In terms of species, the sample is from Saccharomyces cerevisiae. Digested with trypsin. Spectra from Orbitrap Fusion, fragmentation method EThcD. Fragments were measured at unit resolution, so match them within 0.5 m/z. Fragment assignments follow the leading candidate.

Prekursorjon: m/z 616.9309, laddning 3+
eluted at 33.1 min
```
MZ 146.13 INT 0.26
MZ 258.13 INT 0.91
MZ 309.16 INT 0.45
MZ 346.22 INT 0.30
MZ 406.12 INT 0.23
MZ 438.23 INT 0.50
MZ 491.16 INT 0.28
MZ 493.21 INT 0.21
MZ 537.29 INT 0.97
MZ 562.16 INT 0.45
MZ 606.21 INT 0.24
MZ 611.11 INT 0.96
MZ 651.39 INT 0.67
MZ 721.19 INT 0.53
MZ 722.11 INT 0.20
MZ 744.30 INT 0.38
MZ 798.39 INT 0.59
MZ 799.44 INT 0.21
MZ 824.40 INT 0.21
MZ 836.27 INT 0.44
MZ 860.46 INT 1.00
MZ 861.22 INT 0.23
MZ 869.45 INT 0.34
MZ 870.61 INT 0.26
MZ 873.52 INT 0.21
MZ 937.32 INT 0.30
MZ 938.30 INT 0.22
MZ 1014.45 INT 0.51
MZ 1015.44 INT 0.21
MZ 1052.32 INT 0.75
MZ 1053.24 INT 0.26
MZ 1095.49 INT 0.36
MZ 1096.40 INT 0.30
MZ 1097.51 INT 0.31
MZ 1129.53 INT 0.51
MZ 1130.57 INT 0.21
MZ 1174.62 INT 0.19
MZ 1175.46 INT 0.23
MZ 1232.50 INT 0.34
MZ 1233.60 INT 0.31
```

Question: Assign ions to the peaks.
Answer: y4 at 406.12, z5 at 491.16, z6 +D at 606.21, z7 +D at 721.19, z8 +D at 836.27, z9 +T at 937.32, z10 +D at 1052.32, c1 +K at 146.13, c2 +Y at 309.16, c3 +E at 438.23, c4 +V at 537.29, c5 +N at 651.39, c6 +F at 798.39, c8 +DT at 1014.45, c9 +D at 1129.53, c15²⁺ at 860.46, prec-H2O³⁺ at 611.11

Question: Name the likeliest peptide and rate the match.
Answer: KYEVNFDTDDDTDSGK
Confidence in the match: confident

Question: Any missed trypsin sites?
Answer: The missed-cleavage count is 1, with no cut after K1.

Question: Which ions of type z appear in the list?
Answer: z5, z6, z7, z8, z9 and z10.

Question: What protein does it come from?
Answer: Protein BCP1 (BCP1, Q06338), residues 198 to 213.